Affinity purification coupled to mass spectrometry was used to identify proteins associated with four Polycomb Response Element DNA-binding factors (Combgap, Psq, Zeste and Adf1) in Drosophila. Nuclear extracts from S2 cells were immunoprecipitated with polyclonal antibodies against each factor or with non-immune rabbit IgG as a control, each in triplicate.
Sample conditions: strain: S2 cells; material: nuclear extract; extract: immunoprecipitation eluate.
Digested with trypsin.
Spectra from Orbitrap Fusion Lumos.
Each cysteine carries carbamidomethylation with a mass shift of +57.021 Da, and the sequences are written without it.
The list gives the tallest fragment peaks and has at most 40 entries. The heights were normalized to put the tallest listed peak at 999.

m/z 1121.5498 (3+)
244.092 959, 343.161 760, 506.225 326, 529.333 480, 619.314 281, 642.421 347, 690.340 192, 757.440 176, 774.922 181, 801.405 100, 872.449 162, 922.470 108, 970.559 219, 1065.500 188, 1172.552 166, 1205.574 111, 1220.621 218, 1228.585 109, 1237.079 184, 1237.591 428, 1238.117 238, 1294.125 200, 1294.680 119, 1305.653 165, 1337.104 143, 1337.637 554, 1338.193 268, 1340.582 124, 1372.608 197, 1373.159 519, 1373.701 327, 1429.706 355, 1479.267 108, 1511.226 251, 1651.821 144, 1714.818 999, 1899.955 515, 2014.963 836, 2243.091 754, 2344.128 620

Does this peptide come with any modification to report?
Yes, deamidation on N13 and oxidation on M19.

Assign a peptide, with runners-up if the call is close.
DQVYLASLETLDN(deam)GKPYSM(ox)SYNVDLPTAIK
Posterior probability: 90%

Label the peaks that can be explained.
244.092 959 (b2), 343.161 760 (b3), 506.225 326 (b4), 529.333 480 (y5), 619.314 281 (b5), 642.421 347 (y6), 690.340 192 (b6), 757.440 176 (y7), 774.922 181 (unassigned), 801.405 100 (unassigned), 872.449 162 (b8-H2O), 922.470 108 (unassigned), 970.559 219 (y9), 1065.500 188 (y19²⁺), 1172.552 166 (y21²⁺), 1205.574 111 (unassigned), 1220.621 218 (unassigned), 1228.585 109 (y22-NH3²⁺), 1237.079 184 (y22²⁺), 1237.591 428 (unassigned), 1238.117 238 (unassigned), 1294.125 200 (unassigned), 1294.680 119 (unassigned), 1305.653 165 (unassigned), 1337.104 143 (unassigned), 1337.637 554 (unassigned), 1338.193 268 (unassigned), 1340.582 124 (unassigned), 1372.608 197 (unassigned), 1373.159 519 (unassigned), 1373.701 327 (unassigned), 1429.706 355 (unassigned), 1479.267 108 (unassigned), 1511.226 251 (unassigned), 1651.821 144 (unassigned), 1714.818 999 (y15), 1899.955 515 (y17), 2014.963 836 (y18), 2243.091 754 (y20), 2344.128 620 (y21)